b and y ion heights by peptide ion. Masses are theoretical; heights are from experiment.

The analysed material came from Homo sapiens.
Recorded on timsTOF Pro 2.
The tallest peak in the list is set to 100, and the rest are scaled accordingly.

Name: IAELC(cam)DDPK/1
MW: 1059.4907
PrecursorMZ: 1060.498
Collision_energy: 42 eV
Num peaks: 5
359.193 100 y3
634.250 36 y5
747.334 59 y6
817.340 86 b7
876.377 97 y7

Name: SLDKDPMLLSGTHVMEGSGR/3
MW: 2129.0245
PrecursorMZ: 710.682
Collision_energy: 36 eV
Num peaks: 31
316.150 35 b3
376.194 28 y4
436.706 46 y8^2+
444.245 30 b4
505.237 23 y5
559.256 36 y11^2+
559.272 64 b5
615.798 41 y12^2+
636.277 70 y6
656.325 23 b6
672.340 76 y13^2+
698.350 46 b13^2+
735.345 39 y7
737.861 64 y14^2+
786.387 44 y15^2+
787.365 13 b7
813.405 35 b15^2+
843.901 100 y16^2+
872.404 45 y8
877.926 42 b16^2+
900.450 9 b8
907.948 27 y17^2+
965.461 30 y18^2+
1013.534 26 b9
1030.474 22 y10
1100.566 20 b10
1117.505 51 y11
1230.590 16 y12
1258.635 9 b12
1343.674 28 y13
1474.714 16 y14

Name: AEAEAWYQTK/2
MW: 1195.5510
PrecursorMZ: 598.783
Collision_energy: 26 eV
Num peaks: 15
248.160 28 y2
272.124 62 b3
376.219 14 y3
401.167 25 b4
472.204 33 b5
539.282 38 y4
658.283 13 b6
725.362 38 y5
796.399 100 y6
821.346 18 b7
925.441 37 y7
949.405 13 b8
996.479 58 y8
1050.453 7 b9
1125.521 10 y9